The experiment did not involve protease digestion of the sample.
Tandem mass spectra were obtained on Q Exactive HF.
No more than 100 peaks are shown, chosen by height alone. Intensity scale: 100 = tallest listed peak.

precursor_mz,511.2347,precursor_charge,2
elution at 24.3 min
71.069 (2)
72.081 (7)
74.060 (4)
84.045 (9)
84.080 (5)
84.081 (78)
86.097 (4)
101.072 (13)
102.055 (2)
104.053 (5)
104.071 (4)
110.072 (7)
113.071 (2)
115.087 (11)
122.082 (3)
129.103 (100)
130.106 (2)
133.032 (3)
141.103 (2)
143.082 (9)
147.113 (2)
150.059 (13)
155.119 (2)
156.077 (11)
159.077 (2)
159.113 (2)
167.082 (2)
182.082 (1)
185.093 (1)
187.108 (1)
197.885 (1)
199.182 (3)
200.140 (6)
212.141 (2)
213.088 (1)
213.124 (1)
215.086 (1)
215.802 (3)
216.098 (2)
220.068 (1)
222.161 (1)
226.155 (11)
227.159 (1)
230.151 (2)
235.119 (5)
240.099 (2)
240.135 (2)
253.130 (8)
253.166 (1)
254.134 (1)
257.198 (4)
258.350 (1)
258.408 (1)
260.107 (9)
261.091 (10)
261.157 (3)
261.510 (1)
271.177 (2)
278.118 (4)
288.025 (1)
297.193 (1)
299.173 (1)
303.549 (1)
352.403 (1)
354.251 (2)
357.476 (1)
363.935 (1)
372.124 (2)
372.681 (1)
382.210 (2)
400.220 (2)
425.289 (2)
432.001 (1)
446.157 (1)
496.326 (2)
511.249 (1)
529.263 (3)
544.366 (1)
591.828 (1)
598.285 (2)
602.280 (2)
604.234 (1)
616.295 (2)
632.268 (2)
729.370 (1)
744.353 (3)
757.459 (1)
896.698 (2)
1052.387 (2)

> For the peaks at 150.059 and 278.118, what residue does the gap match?
For a gap of 128.059, the match is glutamine (Q), with residue mass 128.059.

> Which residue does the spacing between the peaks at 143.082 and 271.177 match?
Between the peaks lies a gap of 128.095, matching lysine (K), for which the residue mass is 128.095.

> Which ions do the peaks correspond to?
150.059 = y1, 278.118 = y2, 143.082 = b2, 271.177 = b3, 400.220 = b4, 529.263 = b5, 616.295 = b6, 744.353 = b7, 372.681 = b7 2+, 260.107 = y2-H2O, 261.091 = y2-NH3, 253.166 = b3-H2O, 382.210 = b4-H2O, 598.285 = b6-H2O, 115.087 = a2, 84.045 = Imm-E-H2O, 84.081 = Imm-K-NH3, 101.072 = Imm-Q, 102.055 = Imm-E, 104.053 = Imm-M

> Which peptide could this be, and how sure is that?
AAKEESQQM
Estimated confidence: high
Other contenders: n/a